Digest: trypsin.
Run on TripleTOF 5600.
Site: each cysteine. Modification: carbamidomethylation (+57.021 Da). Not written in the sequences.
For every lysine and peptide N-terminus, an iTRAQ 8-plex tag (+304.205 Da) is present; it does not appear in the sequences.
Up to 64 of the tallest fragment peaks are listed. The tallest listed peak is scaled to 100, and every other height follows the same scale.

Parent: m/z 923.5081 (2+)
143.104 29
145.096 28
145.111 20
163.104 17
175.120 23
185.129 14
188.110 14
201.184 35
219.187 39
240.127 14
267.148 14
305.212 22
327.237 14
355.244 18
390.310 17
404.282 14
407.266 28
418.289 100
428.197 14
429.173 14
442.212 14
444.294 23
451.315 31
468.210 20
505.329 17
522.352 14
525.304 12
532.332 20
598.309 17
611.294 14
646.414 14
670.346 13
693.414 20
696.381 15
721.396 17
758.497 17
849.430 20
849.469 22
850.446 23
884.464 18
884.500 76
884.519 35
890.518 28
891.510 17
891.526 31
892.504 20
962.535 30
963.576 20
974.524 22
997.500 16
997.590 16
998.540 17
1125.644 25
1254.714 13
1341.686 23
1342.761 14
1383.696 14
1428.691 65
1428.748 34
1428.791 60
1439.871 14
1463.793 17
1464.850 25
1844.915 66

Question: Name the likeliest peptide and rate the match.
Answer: ISSEQLPSQQGIVR (90%)

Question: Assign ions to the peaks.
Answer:
175.120 y1
444.294 y4
884.500 y8
997.590 y9
1125.644 y10
1341.686 y12
1428.748 y13
418.289 b1
505.329 b2
721.396 b4
849.469 b5
962.535 b6
693.414 a4
305.212 whole tag

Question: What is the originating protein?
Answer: Transcription elongation factor spt6 (Ahy_B06g083641, A0A444YQ51), residues 862 to 875 (shared; other genes: 1).